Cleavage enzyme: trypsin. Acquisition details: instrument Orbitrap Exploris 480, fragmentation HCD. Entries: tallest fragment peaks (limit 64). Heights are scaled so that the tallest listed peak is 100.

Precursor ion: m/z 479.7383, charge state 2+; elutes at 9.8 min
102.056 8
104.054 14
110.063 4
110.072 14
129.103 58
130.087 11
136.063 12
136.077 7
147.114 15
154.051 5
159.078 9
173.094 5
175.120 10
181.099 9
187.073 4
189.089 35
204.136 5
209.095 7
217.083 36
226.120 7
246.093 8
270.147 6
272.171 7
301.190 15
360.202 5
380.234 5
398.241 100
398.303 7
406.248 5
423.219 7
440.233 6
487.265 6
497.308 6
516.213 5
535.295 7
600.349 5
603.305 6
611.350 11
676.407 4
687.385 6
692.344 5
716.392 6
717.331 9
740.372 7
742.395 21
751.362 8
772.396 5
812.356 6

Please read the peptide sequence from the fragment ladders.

The precursor m/z of 479.7383 at charge 2+ translates to a neutral mass of 957.462 Da.

y ions read from the C-terminal end; the starting point is water plus a proton (19.018):
y1 147.114: +128.096 = K
y2 204.136: +57.022 = G
y3 301.190: +97.054 = P
y4 398.241: +97.051 = P
y5 497.308: +99.067 = V
y6 611.350: +114.042 = N
y7 742.395: +131.045 = M
How far from the last y ion to MH+? 216.07 = tentatively C + L/I, or D + T, or E + S, order unknown

With a proton (1.007) as the starting point, the b ladder from the N-terminus reads:
b2 217.083: +216.076 = tentatively C + L/I, or D + T, or E + S, order unknown
b 812.356: +595.273 = unidentified residues
From the last b ion to the whole peptide (MH+, less water): 128.10 = K

These steps get as far as (216.076 Da)MNVPPGK, leaving the gaps open.

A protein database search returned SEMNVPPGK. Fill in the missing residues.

- SE: calculated 216.075, observed 216.076
The peptide's calculated mass is 957.459 Da.

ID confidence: 0.99
Explained peaks: y4 398.241, y1-H2O 129.103, b2 217.083, a2 189.089, y7 742.395, y3 301.190, y1 147.114, imm. M 104.054, y1-NH3 130.087, y6 611.350, internal MN 246.093, imm. E 102.056, y5 497.308, b8 812.356, y4-H2O 380.234, y2 204.136